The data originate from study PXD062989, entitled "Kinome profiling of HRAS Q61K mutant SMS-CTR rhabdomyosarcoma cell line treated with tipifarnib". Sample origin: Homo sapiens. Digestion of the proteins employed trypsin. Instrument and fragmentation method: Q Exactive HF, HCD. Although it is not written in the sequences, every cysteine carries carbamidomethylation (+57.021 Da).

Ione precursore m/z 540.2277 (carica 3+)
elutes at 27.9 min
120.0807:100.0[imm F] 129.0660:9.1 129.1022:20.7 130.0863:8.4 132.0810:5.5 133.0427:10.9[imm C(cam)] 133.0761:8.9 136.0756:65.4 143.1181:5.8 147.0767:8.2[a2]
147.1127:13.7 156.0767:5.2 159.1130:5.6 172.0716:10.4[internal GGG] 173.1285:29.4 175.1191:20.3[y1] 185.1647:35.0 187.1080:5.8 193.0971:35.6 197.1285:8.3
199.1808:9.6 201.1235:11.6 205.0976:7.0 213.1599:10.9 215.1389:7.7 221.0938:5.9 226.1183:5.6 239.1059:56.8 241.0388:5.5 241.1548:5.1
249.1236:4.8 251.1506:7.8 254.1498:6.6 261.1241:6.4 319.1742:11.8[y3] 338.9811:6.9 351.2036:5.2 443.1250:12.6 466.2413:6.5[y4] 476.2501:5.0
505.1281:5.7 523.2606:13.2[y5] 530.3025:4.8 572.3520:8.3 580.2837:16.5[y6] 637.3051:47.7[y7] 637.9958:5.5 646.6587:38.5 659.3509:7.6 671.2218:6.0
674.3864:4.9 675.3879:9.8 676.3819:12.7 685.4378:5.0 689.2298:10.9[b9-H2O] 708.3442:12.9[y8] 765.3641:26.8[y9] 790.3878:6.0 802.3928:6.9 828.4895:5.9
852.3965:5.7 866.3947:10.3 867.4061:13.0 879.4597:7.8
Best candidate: SSCGGGGGSFGAGGGFGSR
Probability: 0.90
Modifications: only the fixed ones | Chemical formula: C64H95N23O25S | Mass error: +1.4 ppm | Intensity explained: 33% | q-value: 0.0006 | Measured neutral mass: 1617.661 Da | Residues the ladder does not order: S1-F10, G17-S18